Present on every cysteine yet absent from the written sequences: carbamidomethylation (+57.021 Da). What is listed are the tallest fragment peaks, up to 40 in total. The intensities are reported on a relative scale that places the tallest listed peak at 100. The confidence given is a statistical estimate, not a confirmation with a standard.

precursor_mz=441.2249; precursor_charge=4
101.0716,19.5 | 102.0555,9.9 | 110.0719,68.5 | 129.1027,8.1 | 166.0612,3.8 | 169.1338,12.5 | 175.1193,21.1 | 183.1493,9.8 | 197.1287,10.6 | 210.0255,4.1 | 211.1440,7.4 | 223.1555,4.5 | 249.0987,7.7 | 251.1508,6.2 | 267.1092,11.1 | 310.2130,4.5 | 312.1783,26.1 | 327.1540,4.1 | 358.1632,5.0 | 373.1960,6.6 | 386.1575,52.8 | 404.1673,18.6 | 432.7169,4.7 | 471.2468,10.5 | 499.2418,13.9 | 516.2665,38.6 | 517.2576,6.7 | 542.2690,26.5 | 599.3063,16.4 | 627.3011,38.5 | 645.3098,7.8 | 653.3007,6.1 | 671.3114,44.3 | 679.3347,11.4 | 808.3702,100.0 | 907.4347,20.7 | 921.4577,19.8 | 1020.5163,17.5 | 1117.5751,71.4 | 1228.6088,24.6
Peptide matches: {"EHHIQPIVHETEHR": "almost certain"}
Precursor error: -0.1 ppm
Taxon: Acanthamoeba castellanii
Neutral mass: 1760.870 Da
Order not fixed by the main ion series: E1-H2, T11-E12
Assigned peaks:
mz,ion
175.1193,y1 +R
312.1783,y2 +H
542.2690,y4 +TE
671.3114,y5 +E
808.3702,y6 +H
907.4347,y7 +V
1020.5163,y8 +I
1117.5751,y9 +P
373.1960,y9^3
267.1092,b2 +EH
404.1673,b3 +H
517.2576,b4 +I
645.3098,b5 +Q
653.3007,y5-18
327.1540,y5-18^2
1228.6088,y10-17
249.0987,b2-18
386.1575,b3-18
499.2418,b4-18
627.3011,b5-18
102.0555,a1
183.1493,internal PI-28
211.1440,internal PI
223.1555,internal HI-28
251.1508,internal HI
310.2130,internal PIV
516.2665,internal HHIQ
101.0716,Q immonium
110.0719,H immonium

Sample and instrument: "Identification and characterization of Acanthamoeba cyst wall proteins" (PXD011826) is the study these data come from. Sampled organism(s): Acanthamoeba castellanii str. Neff. Digested with trypsin.